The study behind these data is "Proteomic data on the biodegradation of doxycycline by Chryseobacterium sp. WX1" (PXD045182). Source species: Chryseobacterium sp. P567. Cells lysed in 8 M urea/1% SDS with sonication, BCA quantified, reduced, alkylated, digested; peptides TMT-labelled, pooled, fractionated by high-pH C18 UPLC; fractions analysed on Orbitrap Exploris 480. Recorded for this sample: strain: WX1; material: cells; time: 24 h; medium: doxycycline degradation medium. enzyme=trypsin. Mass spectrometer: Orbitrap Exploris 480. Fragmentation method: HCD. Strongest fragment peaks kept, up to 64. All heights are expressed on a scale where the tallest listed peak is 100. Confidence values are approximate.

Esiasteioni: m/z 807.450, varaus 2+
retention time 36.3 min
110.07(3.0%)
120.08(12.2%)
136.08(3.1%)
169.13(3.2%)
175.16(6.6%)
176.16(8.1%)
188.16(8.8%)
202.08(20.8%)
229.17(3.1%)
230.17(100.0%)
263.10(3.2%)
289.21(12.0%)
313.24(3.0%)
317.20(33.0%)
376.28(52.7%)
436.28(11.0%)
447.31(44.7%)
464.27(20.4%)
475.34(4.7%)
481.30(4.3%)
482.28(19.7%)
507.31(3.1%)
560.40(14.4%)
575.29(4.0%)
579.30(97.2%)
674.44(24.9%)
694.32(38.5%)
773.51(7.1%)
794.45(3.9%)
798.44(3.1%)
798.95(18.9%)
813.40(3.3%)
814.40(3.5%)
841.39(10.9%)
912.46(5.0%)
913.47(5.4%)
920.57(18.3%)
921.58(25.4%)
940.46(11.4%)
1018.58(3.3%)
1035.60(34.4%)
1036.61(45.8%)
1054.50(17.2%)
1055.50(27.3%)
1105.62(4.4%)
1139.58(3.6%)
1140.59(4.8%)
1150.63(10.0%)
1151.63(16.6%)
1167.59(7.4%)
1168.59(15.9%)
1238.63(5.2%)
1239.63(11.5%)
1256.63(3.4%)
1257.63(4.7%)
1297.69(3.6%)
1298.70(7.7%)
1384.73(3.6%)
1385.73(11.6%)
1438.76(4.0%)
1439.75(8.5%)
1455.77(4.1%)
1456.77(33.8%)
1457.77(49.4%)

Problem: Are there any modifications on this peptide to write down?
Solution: Yes. Mods: a TMT 6/10/11-plex tag on the N-terminus, deamidation on N3 and a TMT 6/10/11-plex tag on K10.

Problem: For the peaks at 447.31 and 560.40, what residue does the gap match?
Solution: Spacing 113.09 -> leucine or isoleucine (L/I), residue mass 113.08.

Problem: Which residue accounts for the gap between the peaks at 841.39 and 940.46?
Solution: Difference 99.07, in line with valine (V) (residue mass 99.07).

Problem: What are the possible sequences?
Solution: [+229.1629]-SFN[+0.9840]DFVNIAK[+229.1629], very strong

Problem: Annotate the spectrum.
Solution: 230.17: cleaved tag, 579.30: b3, 376.28: y1, 447.31: y2, 694.32: b4, 1035.60: y7, 317.20: b1, 674.44: y4, 464.27: b2, 920.57: y6, 1054.50: b7, 560.40: y3, 120.08: imm(F), 289.21: a1, 940.46: b6, 436.28: a2, 841.39: b5, 1150.63: y8, 1167.59: b8, 773.51: y5, 913.47: a6 M+1, 1238.63: b9, 912.46: a6, 1297.69: y9, 1018.58: y7-NH3, 813.40: a5, 263.10: int(FN[+0.9840]), 798.44: precursor-H2O(2+)

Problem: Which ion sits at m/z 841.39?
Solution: The ion b5 gives the peak at m/z 841.39; it corresponds to the first 5 residues (SFNDF), charge 1+.

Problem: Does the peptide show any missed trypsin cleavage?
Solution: No.

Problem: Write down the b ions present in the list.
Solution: b1, b2, b3, b4, b5, b6, b7, b8 and b9.